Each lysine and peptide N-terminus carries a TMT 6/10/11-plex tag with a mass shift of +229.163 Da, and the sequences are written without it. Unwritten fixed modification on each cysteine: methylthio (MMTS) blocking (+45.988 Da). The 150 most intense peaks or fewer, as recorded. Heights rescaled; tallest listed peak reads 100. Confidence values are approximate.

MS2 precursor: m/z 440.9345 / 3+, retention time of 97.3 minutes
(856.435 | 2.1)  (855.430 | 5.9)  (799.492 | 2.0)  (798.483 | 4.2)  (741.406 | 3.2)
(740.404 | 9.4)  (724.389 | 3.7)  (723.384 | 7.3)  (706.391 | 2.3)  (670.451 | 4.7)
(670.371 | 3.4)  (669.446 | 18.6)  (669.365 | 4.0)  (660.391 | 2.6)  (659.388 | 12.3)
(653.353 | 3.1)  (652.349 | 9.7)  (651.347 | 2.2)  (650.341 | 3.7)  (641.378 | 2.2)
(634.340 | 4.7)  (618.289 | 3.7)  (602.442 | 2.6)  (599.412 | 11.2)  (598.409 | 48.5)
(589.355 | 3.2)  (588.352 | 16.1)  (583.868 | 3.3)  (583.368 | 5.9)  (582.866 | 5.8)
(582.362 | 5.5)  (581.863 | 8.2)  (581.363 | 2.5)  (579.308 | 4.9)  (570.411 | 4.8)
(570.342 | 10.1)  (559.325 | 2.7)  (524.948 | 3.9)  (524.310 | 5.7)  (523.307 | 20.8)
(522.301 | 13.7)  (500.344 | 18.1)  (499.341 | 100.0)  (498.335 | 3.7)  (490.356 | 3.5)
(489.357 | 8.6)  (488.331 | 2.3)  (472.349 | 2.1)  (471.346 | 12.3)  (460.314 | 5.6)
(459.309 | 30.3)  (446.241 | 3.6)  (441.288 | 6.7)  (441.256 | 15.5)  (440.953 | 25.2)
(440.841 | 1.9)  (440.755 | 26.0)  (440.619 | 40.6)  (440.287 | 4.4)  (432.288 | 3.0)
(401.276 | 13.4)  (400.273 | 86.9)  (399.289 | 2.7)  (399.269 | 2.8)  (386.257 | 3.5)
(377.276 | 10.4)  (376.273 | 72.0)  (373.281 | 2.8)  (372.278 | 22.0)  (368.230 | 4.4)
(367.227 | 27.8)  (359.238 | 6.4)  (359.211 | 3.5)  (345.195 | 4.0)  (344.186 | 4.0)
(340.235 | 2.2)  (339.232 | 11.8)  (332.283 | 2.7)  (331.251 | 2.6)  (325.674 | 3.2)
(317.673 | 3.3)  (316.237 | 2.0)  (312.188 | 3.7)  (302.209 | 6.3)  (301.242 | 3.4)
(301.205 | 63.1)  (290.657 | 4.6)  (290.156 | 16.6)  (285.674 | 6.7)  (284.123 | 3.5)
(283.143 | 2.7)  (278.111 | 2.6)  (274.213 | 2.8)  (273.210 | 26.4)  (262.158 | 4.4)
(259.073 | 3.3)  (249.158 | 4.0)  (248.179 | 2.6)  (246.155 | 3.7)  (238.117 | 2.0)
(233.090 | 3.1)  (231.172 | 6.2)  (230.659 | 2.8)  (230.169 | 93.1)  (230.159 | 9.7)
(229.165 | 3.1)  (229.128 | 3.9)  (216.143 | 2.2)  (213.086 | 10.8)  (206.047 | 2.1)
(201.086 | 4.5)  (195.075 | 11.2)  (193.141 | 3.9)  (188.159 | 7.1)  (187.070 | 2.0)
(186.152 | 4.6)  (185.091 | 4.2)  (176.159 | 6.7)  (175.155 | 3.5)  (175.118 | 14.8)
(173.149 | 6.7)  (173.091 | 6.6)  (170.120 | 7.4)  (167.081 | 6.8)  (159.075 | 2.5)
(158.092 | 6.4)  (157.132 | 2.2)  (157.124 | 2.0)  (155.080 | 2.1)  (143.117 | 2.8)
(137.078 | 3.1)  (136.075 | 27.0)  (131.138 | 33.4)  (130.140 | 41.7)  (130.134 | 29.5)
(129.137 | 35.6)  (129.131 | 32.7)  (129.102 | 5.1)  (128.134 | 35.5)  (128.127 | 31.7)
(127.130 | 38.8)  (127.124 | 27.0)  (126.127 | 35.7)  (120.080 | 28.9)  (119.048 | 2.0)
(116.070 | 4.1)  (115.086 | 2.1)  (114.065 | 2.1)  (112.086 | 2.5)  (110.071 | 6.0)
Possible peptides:
#1 AVVVAEM(+15.99)K (prob. 99%)
Modified residues: oxidation on M7 | Chemical formula: C53[13C]8H107N11[15N]2O16S | Precursor error: -5.4 ppm | Bonds covered: 7 of 7 | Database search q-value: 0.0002 | Protein: Argininosuccinate lyase (Asl, P20673) | Precursor neutral mass: 1319.782 Da
Annotated peaks:
- b3+, 499.34
- whole tag, 230.17
- b2+, 400.27
- y1+, 376.27
- b1+, 301.21
- b4+, 598.41
- tag reporter, 130.14
- tag reporter, 127.13
- tag reporter, 126.13
- tag reporter, 129.14
- tag reporter, 128.13
- tag reporter, 131.14
- tag reporter, 129.13
- tag reporter, 128.13
- y2-CH4SO+, 459.31
- tag reporter, 130.13
- tag reporter, 127.12
- a1+, 273.21
- a2+, 372.28
- y2+, 523.31
- b5+, 669.45
- b3+ isotope, 500.34
- y3-CH4SO+, 588.35
- b2+ isotope, 401.28
- a3+, 471.35
- y4-CH4SO+, 659.39
- b4+ isotope, 599.41
- y1+ isotope, 377.28
- y2-CH4SO++, 230.16
- y3+, 652.35
- y4+, 723.38
- int(AE-CO), 173.09
- b1+ isotope, 302.21
- whole tag isotope, 231.17
- y2+ isotope, 524.31
- y2-CH4SO+ isotope, 460.31
- a4+, 570.41
- b5+ isotope, 670.45
- y3-H2O+, 634.34
- int(AE), 201.09
- y2++, 262.16
- b6+, 798.48
- y4+ isotope, 724.39
- y3-H2O++, 317.67
- y3-CH4SO+ isotope, 589.36
- y3+ isotope, 653.35
- y2-CH4SO++ isotope, 230.66
- a1+ isotope, 274.21
- a2+ isotope, 373.28
- y4-CH4SO+ isotope, 660.39
- a3+ isotope, 472.35
- b6+ isotope, 799.49

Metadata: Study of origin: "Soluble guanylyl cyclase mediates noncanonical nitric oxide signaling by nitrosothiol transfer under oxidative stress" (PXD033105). The study covers Mus musculus and Rattus norvegicus. For digestion, trypsin was used. Spectra were acquired on Q Exactive HF.